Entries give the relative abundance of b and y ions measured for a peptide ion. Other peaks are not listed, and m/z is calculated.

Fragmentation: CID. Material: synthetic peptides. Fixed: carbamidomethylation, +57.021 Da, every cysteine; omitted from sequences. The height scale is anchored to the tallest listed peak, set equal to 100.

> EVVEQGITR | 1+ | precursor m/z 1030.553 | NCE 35
    (328.187,1) [b3+]
    (389.251,2) [y3+]
    (446.272,9) [y4+]
    (457.229,3) [b4+]
    (574.331,100) [y5+]
    (585.288,2) [b5+]
    (642.309,12) [b6+]
    (703.373,8) [y6+]
    (755.393,5) [b7+]
    (802.442,6) [y7+]
    (856.441,3) [b8+]
    (901.510,59) [y8+]

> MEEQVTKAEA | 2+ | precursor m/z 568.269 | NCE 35
    (219.098,3) [y2+]
    (261.090,6) [b2+]
    (290.135,4) [y3+]
    (373.706,2) [y7++]
    (390.133,3) [b3+]
    (418.230,8) [y4+]
    (423.705,2) [b7++]
    (438.227,3) [y8++]
    (459.223,9) [b8++]
    (502.748,5) [y9++]
    (518.192,6) [b4+]
    (519.277,20) [y5+]
    (523.745,100) [b9++]
    (617.260,10) [b5+]
    (618.346,8) [y6+]
    (718.308,7) [b6+]
    (746.404,3) [y7+]
    (846.403,7) [b7+]
    (875.447,8) [y8+]
    (917.440,15) [b8+]
    (1004.490,1) [y9+]
    (1046.482,2) [b9+]

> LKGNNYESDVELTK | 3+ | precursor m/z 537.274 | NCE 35
    (248.160,6) [y2+]
    (295.181,2) [y5++]
    (345.682,6) [b6++]
    (352.695,3) [y6++]
    (361.245,8) [y3+]
    (396.211,72) [y7++]
    (410.203,64) [b7++]
    (413.251,2) [b4+]
    (453.719,24) [b8++]
    (460.732,5) [y8++]
    (490.287,27) [y4+]
    (511.233,47) [b9++]
    (527.294,12) [b5+]
    (560.767,15) [b10++]
    (589.356,24) [y5+]
    (625.288,6) [b11++]
    (656.307,1) [y11++]
    (681.830,6) [b12++]
    (684.818,1) [y12++]
    (690.357,25) [b6+]
    (704.383,26) [y6+]
    (732.354,8) [b13++]
    (748.865,1) [y13++]
    (791.415,100) [y7+]
    (819.400,18) [b7+]
    (920.457,4) [y8+]
    (1021.458,1) [b9+]

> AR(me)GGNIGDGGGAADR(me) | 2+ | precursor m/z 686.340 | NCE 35
    (242.161,1) [b2+]
    (375.199,1) [y3+]
    (446.236,1) [y4+]
    (470.247,2) [b5+]
    (503.257,2) [y5+]
    (560.279,2) [y6+]
    (583.331,4) [b6+]
    (592.276,1) [b14++]
    (617.300,96) [y7+]
    (640.353,4) [b7+]
    (650.821,2) [y14++]
    (732.327,4) [y8+]
    (755.379,100) [b8+]
    (789.349,8) [y9+]
    (812.401,1) [b9+]
    (869.422,2) [b10+]
    (902.433,3) [y10+]
    (926.444,3) [b11+]
    (997.481,4) [b12+]
    (1016.476,1) [y11+]
    (1068.518,4) [b13+]
    (1073.497,2) [y12+]
    (1130.518,10) [y13+]
    (1183.545,45) [b14+]

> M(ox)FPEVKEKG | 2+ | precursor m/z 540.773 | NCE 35
    (204.134,3) [y2+]
    (231.140,2) [y4++]
    (295.111,23) [b2+]
    (333.177,2) [y3+]
    (392.164,1) [b3+]
    (393.721,22) [y7++]
    (461.272,6) [y4+]
    (467.256,2) [y8++]
    (503.257,12) [b8++]
    (521.206,4) [b4+]
    (560.340,7) [y5+]
    (620.275,4) [b5+]
    (689.383,2) [y6+]
    (786.436,100) [y7+]
    (877.412,4) [b7+]
    (933.504,1) [y8+]

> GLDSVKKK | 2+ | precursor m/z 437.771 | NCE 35
    (147.113,29) [y1+]
    (171.113,48) [b2+]
    (275.208,19) [y2+]
    (286.140,52) [b3+]
    (295.205,19) [y5++]
    (352.719,76) [y6++]
    (373.172,24) [b4+]
    (403.303,24) [y3+]
    (409.261,19) [y7++]
    (472.240,29) [b5+]
    (502.371,24) [y4+]
    (589.403,67) [y5+]
    (600.335,14) [b6+]
    (704.430,100) [y6+]
    (728.430,95) [b7+]

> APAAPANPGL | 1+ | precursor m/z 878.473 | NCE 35
    (286.176,7) [y3+]
    (311.171,5) [b4+]
    (400.219,7) [y4+]
    (408.224,21) [b5+]
    (479.261,13) [b6+]
    (568.309,100) [y6+]
    (593.304,95) [b7+]
    (639.346,39) [y7+]
    (690.357,7) [b8+]
    (710.383,7) [y8+]
    (747.378,11) [b9+]
    (807.436,5) [y9+]

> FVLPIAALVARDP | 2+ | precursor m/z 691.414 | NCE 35
    (231.098,6) [y2+]
    (247.144,10) [b2+]
    (360.228,9) [b3+]
    (371.216,3) [y7++]
    (387.199,14) [y3+]
    (457.281,3) [b4+]
    (458.236,21) [y4+]
    (511.803,25) [y10++]
    (557.304,32) [y5+]
    (568.345,9) [y11++]
    (570.365,15) [b5+]
    (576.369,33) [b11++]
    (617.880,28) [y12++]
    (633.882,100) [b12++]
    (641.402,27) [b6+]
    (670.388,54) [y6+]
    (712.439,4) [b7+]
    (741.425,12) [y7+]
    (812.462,12) [y8+]
    (825.523,7) [b8+]
    (924.592,16) [b9+]
    (925.547,10) [y9+]
    (995.629,9) [b10+]
    (1022.599,41) [y10+]
    (1135.683,7) [y11+]
    (1151.730,22) [b11+]
    (1266.757,15) [b12+]

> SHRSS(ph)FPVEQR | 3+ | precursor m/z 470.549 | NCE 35
    (175.119,3) [y1+]
    (191.103,1) [b3++]
    (216.614,2) [y3++]
    (225.098,5) [b2+]
    (234.619,3) [b4++]
    (303.178,26) [y2+]
    (314.674,57) [y5++]
    (318.118,4) [b5++]
    (381.199,3) [b3+]
    (388.208,5) [y6++]
    (391.653,18) [b6++]
    (432.220,100) [y3+]
    (440.179,6) [b7++]
    (489.713,6) [b8++]
    (531.289,18) [y4+]
    (554.235,10) [b9++]
    (593.274,12) [y9++]
    (618.264,3) [b10++]
    (628.341,45) [y5+]
    (635.230,5) [b5+]
    (661.804,1) [y10++]
    (775.410,4) [y6+]
    (782.298,3) [b6+]

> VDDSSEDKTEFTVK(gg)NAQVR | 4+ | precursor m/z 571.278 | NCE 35
    (175.119,1) [y1+]
    (215.103,7) [b2+]
    (274.187,2) [y2+]
    (330.130,3) [b3+]
    (402.246,5) [y3+]
    (415.236,8) [y6++]
    (417.162,2) [b4+]
    (464.770,3) [y7++]
    (473.283,4) [y4+]
    (489.207,1) [b9++]
    (504.194,2) [b5+]
    (512.283,3) [y12+++]
    (515.294,6) [y8++]
    (550.625,8) [y13+++]
    (553.728,10) [b10++]
    (587.326,9) [y5+]
    (588.828,8) [y9++]
    (593.639,1) [y14+++]
    (603.943,7) [b15+++]
    (622.650,10) [y15+++]
    (627.262,4) [b11++]
    (633.236,1) [b6+]
    (651.661,19) [y16+++]
    (653.349,2) [y10++]
    (670.308,2) [b17+++]
    (677.786,3) [b12++]
    (690.003,100) [y17+++]
    (703.331,3) [b18+++]
    (727.320,2) [b13++]
    (728.345,79) [y18+++]
    (748.263,4) [b7+]
    (767.920,2) [y12++]
    (825.434,1) [y13++]
    (829.464,4) [y6+]

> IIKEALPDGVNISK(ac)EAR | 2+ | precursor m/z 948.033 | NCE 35
    (484.313,3) [b4+]
    (545.304,1) [y4+]
    (555.350,6) [b5+]
    (632.336,4) [y5+]
    (668.434,25) [b6+]
    (745.420,2) [y6+]
    (765.487,1) [b7+]
    (834.949,13) [y15++]
    (859.463,6) [y7+]
    (880.514,9) [b8+]
    (891.491,2) [y16++]
    (1015.553,18) [y9+]
    (1036.604,3) [b10+]
    (1130.580,3) [y10+]
    (1227.633,100) [y11+]
    (1263.731,2) [b12+]
    (1340.717,10) [y12+]
    (1411.754,8) [y13+]
    (1520.868,1) [b14+]
    (1540.797,5) [y14+]
    (1649.911,1) [b15+]

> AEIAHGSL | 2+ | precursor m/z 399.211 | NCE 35
    (132.102,7) [y1+]
    (201.087,54) [b2+]
    (276.155,1) [y3+]
    (299.171,9) [y6++]
    (314.171,9) [b3+]
    (333.664,6) [b7++]
    (363.693,3) [y7++]
    (385.208,7) [b4+]
    (413.214,6) [y4+]
    (484.251,25) [y5+]
    (522.267,4) [b5+]
    (579.289,5) [b6+]
    (597.336,100) [y6+]
    (666.321,24) [b7+]
    (726.378,3) [y7+]

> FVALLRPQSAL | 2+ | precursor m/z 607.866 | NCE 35
    (203.139,3) [y2+]
    (247.144,15) [b2+]
    (290.171,3) [y3+]
    (318.181,18) [b3+]
    (418.230,4) [y4+]
    (431.265,18) [b4+]
    (449.279,2) [y8++]
    (463.285,2) [b8++]
    (484.798,9) [y9++]
    (506.801,9) [b9++]
    (515.282,55) [y5+]
    (534.332,11) [y10++]
    (542.319,100) [b10++]
    (544.349,30) [b5+]
    (671.383,41) [y6+]
    (700.450,56) [b6+]
    (784.468,45) [y7+]
    (797.503,3) [b7+]
    (897.552,11) [y8+]
    (925.562,10) [b8+]
    (968.589,50) [y9+]
    (1012.594,6) [b9+]
    (1067.657,2) [y10+]
    (1083.631,4) [b10+]